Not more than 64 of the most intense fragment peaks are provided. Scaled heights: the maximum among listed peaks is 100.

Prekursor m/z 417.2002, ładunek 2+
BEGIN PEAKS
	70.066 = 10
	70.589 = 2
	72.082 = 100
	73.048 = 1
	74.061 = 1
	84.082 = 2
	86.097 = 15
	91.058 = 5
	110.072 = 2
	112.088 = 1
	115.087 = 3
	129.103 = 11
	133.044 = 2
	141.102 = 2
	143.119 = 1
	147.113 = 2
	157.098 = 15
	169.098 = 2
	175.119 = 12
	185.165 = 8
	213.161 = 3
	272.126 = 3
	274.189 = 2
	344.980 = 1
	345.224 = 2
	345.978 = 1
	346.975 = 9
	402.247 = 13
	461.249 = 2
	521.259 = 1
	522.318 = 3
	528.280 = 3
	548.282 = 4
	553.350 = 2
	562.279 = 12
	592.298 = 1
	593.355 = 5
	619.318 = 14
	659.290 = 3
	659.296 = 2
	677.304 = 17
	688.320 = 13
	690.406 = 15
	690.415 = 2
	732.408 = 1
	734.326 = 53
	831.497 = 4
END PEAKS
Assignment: VGS[+27.9949]C[+57.0215]GAVR [strong]
Formula: C32H56N12O12S
Theoretical neutral mass: 832.3861 Da
Precursor error: -0.3 ppm
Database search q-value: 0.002
Neutral mass: 832.386 Da
Fragment ions:
mz,ion
72.082,V immonium
734.326,y7+
677.304,y6+
157.098,b2+
402.247,y4+
175.119,y1+
562.279,y5+
129.103,a2+
659.290,b7+
272.126,b3+
345.224,y3+
659.296,y6-H2O+
133.044,C(cam) immonium
274.189,y2+
112.088,R-NH3 immonium

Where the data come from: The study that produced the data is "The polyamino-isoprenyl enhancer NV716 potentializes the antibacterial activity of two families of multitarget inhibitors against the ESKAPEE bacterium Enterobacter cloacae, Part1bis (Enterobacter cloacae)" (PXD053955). Organism of origin: Enterobacter cloacae. Conditions of this sample: strain: ATCC 23355; material: cell lysate; extract: streptavidin enrichment of click-labelled proteins. Protein cleavage by trypsin. Measurements were performed with Q Exactive Plus as the instrument. Processing: isotope clusters collapsed and converted to charge 1; other peaks left as measured.